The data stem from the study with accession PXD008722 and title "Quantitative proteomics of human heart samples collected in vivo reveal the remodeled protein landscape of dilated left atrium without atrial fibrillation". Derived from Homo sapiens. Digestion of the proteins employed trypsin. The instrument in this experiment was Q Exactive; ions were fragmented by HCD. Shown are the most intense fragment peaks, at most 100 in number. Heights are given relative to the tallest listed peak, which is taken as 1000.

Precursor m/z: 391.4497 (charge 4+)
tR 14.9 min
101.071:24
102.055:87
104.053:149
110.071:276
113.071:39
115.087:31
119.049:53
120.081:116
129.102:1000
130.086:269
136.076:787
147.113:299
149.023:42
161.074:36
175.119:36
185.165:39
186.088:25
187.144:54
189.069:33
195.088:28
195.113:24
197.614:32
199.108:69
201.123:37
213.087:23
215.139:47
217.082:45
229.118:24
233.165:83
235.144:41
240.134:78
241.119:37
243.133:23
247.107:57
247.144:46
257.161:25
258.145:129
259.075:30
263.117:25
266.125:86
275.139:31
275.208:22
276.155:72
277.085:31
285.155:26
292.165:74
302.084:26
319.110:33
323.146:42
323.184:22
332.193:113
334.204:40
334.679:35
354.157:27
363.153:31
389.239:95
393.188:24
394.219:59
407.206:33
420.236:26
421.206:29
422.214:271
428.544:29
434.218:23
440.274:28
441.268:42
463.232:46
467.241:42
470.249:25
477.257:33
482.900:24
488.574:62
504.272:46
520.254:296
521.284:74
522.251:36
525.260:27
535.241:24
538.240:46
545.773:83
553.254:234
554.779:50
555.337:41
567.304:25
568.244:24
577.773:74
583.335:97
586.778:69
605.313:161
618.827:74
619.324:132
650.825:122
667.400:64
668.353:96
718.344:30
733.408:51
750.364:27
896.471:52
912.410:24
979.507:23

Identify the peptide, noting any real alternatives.
* VYKEM[+15.9949]YKTDLEK (near certain, 99%)

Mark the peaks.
[(147.113, "y1 +K"), (276.155, "y2 +E"), (389.239, "y3 +L"), (605.313, "y5 +TD"), (733.408, "y6 +K"), (896.471, "y7 +Y"), (586.778, "y9^2 +EM[+15.9949]"), (650.825, "y10^2 +K"), (434.218, "y10^3"), (488.574, "y11^3 +Y"), (129.102, "y1-H2O"), (130.086, "y1-NH3"), (258.145, "y2-H2O"), (979.507, "y8-CH4SO"), (554.779, "y9-CH4SO^2"), (577.773, "y9-H2O^2"), (618.827, "y10-CH4SO^2"), (235.144, "a2"), (421.206, "int YKE"), (568.244, "int YKEM[+15.9949]"), (102.055, "immonium E"), (104.053, "immonium M"), (136.076, "immonium Y")]

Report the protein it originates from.
Annexin A2 (ANXA2, P07355), residues 146 to 157; the same sequence is also encoded elsewhere (other genes: 1).

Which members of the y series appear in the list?
y1, y2, y3, y5, y6, y7, y9, y10 and y11.

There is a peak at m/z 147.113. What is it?
The identity of the m/z 147.113 peak is y1: the last residue (K), charge 1+.